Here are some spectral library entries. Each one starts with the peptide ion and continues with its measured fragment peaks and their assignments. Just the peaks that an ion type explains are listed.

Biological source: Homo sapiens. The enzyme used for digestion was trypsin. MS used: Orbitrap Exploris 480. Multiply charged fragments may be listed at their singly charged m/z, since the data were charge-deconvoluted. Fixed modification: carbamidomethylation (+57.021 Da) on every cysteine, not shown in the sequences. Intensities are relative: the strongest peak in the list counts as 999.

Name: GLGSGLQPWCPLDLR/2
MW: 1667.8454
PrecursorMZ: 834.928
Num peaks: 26
143.118 40 a2
159.092 77 imm(W)
171.114 29 b2
175.119 43 y1
183.150 26 int(PL-CO)
201.123 44 int(LD-CO)
211.144 32 int(PL)
229.117 25 int(LD)
242.151 36 int(LQ)
258.144 21 int(LGS)
288.202 121 y2
315.168 44 b4
457.276 56 a6
467.259 49 b6-H2O
485.269 18 b6
583.797 43 y9-H2O++
584.290 39 y9-NH3++
595.319 128 b7-H2O
613.365 131 y5
773.393 97 y6
797.399 21 y14-H2O++
1056.528 999 y8
1167.544 56 y9-NH3
1184.603 91 y9
1297.668 28 y10
1354.672 26 y11
Confidence in the match: 99%

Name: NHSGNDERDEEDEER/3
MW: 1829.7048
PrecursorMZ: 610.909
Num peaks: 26
110.071 124 imm(H)
175.119 38 y1
224.114 30 a2
235.082 101 b2-NH3
252.109 210 b2
304.161 75 y2
322.115 13 b3-NH3
339.139 26 b3
433.206 51 y3
572.894 129 y14+++
608.210 26 b6-NH3
625.234 76 b6
677.275 19 y5
691.247 10 b12-NH3++
699.764 14 b12++
764.285 17 b13++
781.310 27 y13-H2O++
806.322 17 y6
828.814 10 b14++
903.342 13 y7-H2O
1077.446 37 y8
1206.487 581 y9
1492.581 226 y12
1562.599 60 y13-NH3
1579.607 999 y13
1830.708 950 prec
Confidence in the match: 99%